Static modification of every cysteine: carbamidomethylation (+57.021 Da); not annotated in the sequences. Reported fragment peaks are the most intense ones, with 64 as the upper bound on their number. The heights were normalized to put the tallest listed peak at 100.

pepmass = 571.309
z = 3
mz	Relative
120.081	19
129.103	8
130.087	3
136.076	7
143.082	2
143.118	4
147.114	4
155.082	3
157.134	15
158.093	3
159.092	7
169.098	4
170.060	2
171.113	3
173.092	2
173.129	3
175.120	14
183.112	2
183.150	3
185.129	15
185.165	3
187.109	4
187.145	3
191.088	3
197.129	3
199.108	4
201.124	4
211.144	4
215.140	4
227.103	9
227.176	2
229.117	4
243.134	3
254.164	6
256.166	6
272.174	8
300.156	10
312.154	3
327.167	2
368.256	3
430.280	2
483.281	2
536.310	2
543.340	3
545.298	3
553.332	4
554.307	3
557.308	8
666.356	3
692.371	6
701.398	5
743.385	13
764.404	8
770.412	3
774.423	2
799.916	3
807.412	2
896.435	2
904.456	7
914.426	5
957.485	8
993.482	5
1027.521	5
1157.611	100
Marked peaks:
- immonium F, 120.081
- internal AA, 143.082
- a2, 157.134
- y1-NH3, 158.093
- y1, 175.120
- b2, 185.129
- internal LD-CO, 201.124
- internal LD, 229.117
- internal PR, 254.164
- b3, 256.166
- internal ALD, 300.156
- y5, 545.298
- y6, 692.371
- y14 2+, 764.404
- y15 2+, 799.916
- y7, 807.412
- y8, 904.456
- y10, 1157.611
Proposed peptides:
1. LAAALDPRPDFVEAAR [firm]
Molecular formula: C76H122N22O23
Monoisotopic mass: 1710.9053 Da
Explained intensity: 55%
Backbone bonds with an ion: 9 of 15
Source protein: Tetratricopeptide repeat protein (SRIMR7_31225, A0ABY3Z9B1)
Residues: 138-153
Observed mass: 1710.905 Da
Residues whose order the peaks leave open: A4-D6, P7-R8, V12-A15

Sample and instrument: The biological material was derived from Streptomyces rimosus subsp. rimosus. Experimental condition: material: cells. The protein sample was treated with trypsin for digestion. Acquired on Q Exactive HF. The peak lists were processed by MaxQuant, which moves fragments of known charge to their 1+ m/z.